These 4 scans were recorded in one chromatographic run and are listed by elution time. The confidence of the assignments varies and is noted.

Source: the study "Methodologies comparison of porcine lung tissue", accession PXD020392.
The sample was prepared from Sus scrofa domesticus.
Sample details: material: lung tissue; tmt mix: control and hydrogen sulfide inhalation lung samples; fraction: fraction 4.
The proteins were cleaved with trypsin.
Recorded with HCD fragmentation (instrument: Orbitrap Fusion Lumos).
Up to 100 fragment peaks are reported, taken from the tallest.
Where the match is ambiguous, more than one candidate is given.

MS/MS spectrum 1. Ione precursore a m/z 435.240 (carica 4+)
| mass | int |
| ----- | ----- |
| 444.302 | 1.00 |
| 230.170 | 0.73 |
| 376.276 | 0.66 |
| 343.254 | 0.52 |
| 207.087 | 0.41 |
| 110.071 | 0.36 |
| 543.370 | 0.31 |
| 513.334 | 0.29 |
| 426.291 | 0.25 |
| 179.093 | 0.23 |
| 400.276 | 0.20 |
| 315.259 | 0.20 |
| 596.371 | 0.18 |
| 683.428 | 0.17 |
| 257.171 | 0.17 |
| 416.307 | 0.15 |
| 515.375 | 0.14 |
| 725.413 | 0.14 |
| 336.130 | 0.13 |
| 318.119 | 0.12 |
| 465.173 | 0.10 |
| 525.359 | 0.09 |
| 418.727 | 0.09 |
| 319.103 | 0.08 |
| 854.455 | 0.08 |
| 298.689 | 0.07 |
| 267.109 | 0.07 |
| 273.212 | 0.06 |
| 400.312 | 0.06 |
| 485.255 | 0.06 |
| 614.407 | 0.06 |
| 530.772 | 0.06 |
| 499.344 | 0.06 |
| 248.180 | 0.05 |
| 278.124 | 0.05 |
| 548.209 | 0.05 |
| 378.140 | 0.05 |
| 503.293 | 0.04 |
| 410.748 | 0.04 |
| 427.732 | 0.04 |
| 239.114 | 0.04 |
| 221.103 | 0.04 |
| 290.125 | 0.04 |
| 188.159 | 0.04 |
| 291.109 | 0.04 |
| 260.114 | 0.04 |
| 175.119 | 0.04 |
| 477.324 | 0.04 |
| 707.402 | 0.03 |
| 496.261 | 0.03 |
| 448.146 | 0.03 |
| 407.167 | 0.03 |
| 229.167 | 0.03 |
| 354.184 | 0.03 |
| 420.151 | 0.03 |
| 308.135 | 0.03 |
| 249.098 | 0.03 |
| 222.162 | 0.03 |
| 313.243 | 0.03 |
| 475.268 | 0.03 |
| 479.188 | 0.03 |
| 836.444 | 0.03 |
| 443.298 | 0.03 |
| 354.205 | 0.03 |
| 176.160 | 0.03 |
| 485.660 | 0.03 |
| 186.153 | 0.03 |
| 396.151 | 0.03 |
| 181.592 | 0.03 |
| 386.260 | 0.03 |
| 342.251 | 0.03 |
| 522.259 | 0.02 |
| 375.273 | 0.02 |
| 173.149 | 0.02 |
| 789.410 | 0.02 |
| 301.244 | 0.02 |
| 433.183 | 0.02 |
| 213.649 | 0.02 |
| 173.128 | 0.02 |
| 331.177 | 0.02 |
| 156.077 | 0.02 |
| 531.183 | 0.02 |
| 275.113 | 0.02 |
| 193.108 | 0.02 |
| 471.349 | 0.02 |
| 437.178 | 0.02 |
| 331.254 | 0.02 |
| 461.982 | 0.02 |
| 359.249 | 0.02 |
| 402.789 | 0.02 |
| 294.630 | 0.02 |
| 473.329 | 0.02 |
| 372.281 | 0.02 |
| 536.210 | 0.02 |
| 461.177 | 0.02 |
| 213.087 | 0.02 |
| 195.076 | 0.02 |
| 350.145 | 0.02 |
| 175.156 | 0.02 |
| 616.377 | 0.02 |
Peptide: [TMT6plex]-LTVAS[Dehydrated]HEEM[Oxidation]HK[TMT6plex]
Match probability: 85%
Other possibilities: -
PTMs: a TMT 6/10/11-plex tag on the N-terminus, dehydration on S5, oxidation on M9 and a TMT 6/10/11-plex tag on K11; Molecular formula: C70[13C]8H126N18[15N]2O22S
Labelled peaks:
H immonium	110.071
internal S[Dehydrated]H-CO	179.093
internal S[Dehydrated]H	207.087
tag ion	230.170
internal HE-CO	239.114
internal HE-H2O	249.098
y2^2	257.171
internal AS[Dehydrated]H-H2O	260.114
internal HE	267.109
internal AS[Dehydrated]H	278.124
a1	315.259
internal S[Dehydrated]HE-H2O	318.119
internal S[Dehydrated]HE	336.130
b1	343.254
y1-NH3	359.249
y1	376.276
internal HEE-H2O	378.140
internal HEE	396.151
internal AS[Dehydrated]HE	407.167
b6^2	410.748
a2	416.307
b2-H2O	426.291
b2	444.302
internal S[Dehydrated]HEE	465.173
b7^2	475.268
y2	513.334
a3	515.375
b3-H2O	525.359
b3	543.370
y3-CH4SO	596.371
b4	614.407
b5	683.428
y4-CH4SO	725.413
y4	789.410
y5-CH4SO	854.455

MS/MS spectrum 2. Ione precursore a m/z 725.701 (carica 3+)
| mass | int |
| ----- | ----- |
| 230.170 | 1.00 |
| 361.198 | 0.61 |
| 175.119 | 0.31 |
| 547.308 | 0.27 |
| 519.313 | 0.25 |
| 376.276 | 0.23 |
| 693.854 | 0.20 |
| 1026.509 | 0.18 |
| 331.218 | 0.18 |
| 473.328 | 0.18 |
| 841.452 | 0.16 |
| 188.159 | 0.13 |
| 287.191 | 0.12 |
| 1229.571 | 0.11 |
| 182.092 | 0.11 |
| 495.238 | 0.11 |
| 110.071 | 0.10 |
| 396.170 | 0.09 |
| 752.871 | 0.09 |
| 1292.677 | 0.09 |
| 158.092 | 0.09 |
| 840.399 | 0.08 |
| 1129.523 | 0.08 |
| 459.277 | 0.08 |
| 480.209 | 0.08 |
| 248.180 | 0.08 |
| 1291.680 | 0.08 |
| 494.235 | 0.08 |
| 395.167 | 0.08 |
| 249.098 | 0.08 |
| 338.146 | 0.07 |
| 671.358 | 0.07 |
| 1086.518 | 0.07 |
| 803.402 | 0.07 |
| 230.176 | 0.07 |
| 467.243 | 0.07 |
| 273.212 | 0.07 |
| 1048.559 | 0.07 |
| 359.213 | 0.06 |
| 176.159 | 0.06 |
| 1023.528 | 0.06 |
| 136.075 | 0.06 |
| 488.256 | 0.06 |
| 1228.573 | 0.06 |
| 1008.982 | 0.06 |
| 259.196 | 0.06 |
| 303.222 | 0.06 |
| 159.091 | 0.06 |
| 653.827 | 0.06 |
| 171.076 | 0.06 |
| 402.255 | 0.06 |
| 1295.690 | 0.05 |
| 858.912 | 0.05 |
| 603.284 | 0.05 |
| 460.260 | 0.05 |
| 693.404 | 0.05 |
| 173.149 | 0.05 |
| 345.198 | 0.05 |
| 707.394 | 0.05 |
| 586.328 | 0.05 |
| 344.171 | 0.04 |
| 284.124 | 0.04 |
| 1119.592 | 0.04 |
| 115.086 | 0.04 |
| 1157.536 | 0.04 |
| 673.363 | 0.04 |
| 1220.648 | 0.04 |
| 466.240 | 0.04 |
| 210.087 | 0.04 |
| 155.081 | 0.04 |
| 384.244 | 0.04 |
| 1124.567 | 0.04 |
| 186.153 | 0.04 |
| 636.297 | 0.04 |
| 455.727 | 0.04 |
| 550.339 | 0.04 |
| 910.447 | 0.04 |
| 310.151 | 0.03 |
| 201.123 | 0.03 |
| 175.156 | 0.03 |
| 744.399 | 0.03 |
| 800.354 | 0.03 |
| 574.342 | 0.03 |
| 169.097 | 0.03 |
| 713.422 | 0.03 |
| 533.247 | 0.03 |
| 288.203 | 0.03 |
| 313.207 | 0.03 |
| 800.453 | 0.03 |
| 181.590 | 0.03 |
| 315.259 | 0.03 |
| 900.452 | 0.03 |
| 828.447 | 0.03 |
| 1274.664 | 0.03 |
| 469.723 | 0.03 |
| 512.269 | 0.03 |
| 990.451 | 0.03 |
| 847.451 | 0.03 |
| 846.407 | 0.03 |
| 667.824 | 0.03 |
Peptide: [TMT6plex]-TQPDGTSIPGEPASPVSQR, carrying a sodium ion in place of a proton (+21.982 Da) at an undetermined site
Match probability: 40%
Other possibilities: -
Labelled peaks:
y1-NH3	158.092
y1	175.119
tag ion	230.170
a1	303.222
b1	331.218
b2	459.277
y5	586.328
b4	671.358
y6	673.363
y7	744.399
y15^2	752.871
y8	841.452
y17^2	858.912
y11-NH3	1129.523

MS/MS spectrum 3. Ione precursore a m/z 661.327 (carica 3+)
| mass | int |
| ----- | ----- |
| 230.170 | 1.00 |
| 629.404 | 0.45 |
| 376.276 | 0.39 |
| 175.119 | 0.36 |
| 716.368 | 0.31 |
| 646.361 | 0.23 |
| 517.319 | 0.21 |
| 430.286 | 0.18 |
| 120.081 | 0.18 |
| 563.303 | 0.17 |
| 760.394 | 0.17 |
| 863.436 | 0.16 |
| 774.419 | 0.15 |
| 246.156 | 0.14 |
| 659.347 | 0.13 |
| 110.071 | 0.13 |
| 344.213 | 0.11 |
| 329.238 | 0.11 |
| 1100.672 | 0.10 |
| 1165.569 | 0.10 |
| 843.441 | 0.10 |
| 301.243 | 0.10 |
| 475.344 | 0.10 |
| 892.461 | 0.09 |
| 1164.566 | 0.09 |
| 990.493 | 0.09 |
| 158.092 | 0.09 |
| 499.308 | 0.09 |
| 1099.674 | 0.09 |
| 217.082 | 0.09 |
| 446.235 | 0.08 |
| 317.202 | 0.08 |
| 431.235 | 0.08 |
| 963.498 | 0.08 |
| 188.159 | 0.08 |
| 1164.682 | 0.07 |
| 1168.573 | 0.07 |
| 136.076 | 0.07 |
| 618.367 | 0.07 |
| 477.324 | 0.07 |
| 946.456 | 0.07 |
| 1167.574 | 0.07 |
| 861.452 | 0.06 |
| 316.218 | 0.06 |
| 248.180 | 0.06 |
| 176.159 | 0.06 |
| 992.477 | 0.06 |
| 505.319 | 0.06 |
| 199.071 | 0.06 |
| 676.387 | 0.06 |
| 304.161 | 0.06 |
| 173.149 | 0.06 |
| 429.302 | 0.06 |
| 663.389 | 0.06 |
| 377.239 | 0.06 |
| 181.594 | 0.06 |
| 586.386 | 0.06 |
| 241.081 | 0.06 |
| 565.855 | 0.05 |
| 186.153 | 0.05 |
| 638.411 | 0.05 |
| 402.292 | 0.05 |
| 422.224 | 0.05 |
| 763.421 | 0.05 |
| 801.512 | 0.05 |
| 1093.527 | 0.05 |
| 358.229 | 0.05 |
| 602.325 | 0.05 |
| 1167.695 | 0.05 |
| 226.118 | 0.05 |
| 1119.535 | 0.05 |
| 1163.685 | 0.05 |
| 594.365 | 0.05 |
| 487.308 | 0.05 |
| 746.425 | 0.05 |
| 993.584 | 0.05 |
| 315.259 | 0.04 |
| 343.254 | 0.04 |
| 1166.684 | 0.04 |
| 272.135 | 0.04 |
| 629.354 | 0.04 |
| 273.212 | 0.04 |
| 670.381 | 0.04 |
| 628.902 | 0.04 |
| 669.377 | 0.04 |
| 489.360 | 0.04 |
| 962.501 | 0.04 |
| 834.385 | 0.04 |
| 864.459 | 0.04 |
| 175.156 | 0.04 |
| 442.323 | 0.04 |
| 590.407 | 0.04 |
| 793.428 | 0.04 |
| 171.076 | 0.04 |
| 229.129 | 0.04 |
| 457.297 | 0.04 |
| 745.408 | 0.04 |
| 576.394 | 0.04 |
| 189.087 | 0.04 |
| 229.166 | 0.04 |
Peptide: [TMT6plex]-SLSEQSEEFGGGVAAER
Match probability: 99%
Other possibilities: -
PTMs: a TMT 6/10/11-plex tag on the N-terminus; Molecular formula: C80[13C]4H133N22[15N]O32; Peptide ends: one end was not made by the enzyme
Labelled peaks:
F immonium	120.081
y1-NH3	158.092
y1	175.119
tag ion	230.170
y2	304.161
b1	317.202
a2	402.292
b2	430.286
y4	446.235
b3-H2O	499.308
b3	517.319
y6	602.325
a4	618.367
b4	646.361
y7	659.347
y8	716.368
a5	746.425
b5	774.419
b6-H2O	843.441
b6	861.452
y9	863.436
a7	962.501
b7	990.493
y10	992.477
b8	1119.535

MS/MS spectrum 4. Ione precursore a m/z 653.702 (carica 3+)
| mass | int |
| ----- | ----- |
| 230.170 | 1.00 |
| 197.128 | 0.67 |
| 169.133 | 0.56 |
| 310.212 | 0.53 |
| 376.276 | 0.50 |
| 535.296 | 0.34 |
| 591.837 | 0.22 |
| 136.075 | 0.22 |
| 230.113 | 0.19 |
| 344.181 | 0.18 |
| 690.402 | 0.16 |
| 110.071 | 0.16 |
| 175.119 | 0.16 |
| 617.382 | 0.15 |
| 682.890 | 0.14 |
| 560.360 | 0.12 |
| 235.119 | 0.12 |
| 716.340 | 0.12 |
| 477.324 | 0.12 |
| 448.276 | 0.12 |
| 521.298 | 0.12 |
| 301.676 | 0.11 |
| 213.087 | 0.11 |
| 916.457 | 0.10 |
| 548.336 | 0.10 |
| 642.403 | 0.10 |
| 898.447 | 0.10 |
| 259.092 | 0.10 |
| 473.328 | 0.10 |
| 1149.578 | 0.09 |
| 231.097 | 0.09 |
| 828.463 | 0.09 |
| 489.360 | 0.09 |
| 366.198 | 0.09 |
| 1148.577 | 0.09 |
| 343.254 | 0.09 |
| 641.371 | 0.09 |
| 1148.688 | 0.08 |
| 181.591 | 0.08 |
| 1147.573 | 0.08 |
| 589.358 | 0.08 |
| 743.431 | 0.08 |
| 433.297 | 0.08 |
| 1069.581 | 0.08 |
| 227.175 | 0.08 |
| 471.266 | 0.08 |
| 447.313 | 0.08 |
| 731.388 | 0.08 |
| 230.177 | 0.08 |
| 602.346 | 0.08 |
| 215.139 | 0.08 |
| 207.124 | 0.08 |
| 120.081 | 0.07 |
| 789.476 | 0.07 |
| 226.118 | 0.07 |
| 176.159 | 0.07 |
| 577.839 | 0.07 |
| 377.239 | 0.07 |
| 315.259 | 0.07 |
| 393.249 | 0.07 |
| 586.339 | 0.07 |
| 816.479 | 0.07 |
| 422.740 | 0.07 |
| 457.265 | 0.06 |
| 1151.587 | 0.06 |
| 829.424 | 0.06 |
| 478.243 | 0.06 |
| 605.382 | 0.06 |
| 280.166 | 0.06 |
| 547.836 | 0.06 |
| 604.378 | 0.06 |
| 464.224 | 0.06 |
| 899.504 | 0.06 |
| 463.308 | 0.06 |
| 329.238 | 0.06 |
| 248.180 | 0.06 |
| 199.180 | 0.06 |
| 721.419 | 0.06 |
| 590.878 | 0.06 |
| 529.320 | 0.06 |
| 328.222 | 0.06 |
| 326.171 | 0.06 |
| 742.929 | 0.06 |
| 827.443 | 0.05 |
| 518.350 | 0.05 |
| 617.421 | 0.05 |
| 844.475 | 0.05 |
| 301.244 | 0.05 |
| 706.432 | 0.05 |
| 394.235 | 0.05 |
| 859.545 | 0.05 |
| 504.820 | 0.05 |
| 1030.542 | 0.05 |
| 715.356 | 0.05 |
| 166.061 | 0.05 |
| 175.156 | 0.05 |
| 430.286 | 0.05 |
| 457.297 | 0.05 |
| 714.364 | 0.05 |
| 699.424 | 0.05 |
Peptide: [TMT6plex]-RTDELPQLVTLPHPN
Match probability: 99%
Other possibilities: -
PTMs: a TMT 6/10/11-plex tag on the N-terminus; Molecular formula: C84[13C]4H144N23[15N]O26; Peptide ends: one end was not made by the enzyme
Labelled peaks:
H immonium	110.071
y2-NH3	213.087
y2	230.113
tag ion	230.170
b3^2	301.676
b4^2	366.198
b5^2	422.740
y4	464.224
b6^2	471.266
b7^2	535.296
b8^2	591.837
b3	602.346
b9^2	641.371
b10-H2O^2	682.890
b4-NH3	714.364
b4	731.388
a5	816.479
b5-NH3	827.443
b5	844.475
b7	1069.581